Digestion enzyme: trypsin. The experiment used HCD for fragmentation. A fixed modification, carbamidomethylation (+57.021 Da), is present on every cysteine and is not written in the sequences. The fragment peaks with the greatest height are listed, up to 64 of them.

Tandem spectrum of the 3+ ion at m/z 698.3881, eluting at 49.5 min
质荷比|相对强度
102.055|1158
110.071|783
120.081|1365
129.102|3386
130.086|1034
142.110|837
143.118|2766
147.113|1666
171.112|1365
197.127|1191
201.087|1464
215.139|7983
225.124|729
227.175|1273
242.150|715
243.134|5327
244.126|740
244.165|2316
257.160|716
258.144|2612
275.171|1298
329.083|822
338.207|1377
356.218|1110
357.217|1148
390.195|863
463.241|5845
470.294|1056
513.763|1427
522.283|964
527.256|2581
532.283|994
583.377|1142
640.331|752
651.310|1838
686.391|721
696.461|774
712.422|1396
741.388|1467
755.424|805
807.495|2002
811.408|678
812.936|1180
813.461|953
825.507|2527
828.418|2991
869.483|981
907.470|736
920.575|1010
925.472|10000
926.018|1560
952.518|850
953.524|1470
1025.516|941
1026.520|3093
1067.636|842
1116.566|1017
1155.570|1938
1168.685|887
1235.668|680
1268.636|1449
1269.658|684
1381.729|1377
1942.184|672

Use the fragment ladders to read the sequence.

The neutral mass is 2092.142 Da for the 3+ precursor at m/z 698.3881.

The y series goes from the C-terminus, and its starting value is water plus a proton (19.018):
y1 147.113: +128.095 = K
y2 275.171: +128.058 = Q
y3 390.195: +115.024 = D
y4 527.256: +137.061 = H
y5 640.331: +113.075 = L/I
y6 741.388: +101.057 = T
y7 828.418: +87.030 = S
y8 925.472: +97.054 = P
y9 1026.520: +101.048 = T
y10 1155.570: +129.050 = E
y11 1268.636: +113.066 = L/I
y12 1381.729: +113.093 = L/I
Beyond the last y ion, up to the whole peptide (MH+): 711.42 = a gap, left open

Beginning at a proton (1.007), read the b ions from the N-terminus:
b2 243.134: +242.127 = a mass that would fit E + L/I, or K + N
b3 356.218: +113.084 = L/I
b ion 712.422: +356.204 = a gap, left open
b ion 825.507: +113.085 = L/I
b ion 1067.636: +242.129 = a mass that would fit E + L/I, or K + N
b ion 1168.685: +101.049 = T

Putting the steps together: <gap 242.127>L<gap 356.204>LLETPSTLHDQK. This is not a full sequence. Read L as L or I.

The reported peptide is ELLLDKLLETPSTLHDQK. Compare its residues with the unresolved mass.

- EL: calculated 242.127, observed 242.127
- LDK: calculated 356.206, observed 356.204
Total: 2092.142 Da calculated, 2092.142 Da from the precursor.

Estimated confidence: 99%
Matched peaks: {"102.055": "a1", "110.071": "immonium H", "129.102": "y1-18", "130.086": "y1-17", "147.113": "y1", "215.139": "a2", "225.124": "b2-18", "227.175": "int(LL)", "243.134": "b2", "257.160": "y2-18", "258.144": "y2-17", "275.171": "y2", "338.207": "b3-18", "356.218": "b3", "390.195": "y3", "463.241": "y8^2+", "470.294": "int(LLDK)", "513.763": "y9^2+", "527.256": "y4", "640.331": "y5", "651.310": "int(PSTLHD)", "712.422": "b6", "741.388": "y6", "755.424": "y13^2+", "807.495": "b7-18", "812.936": "y14^2+", "825.507": "b7", "828.418": "y7", "869.483": "y15^2+", "907.470": "y8-18", "920.575": "b8-18", "925.472": "y8", "926.018": "y16^2+", "1026.520": "y9", "1067.636": "b9", "1155.570": "y10", "1168.685": "b10", "1268.636": "y11", "1381.729": "y12"}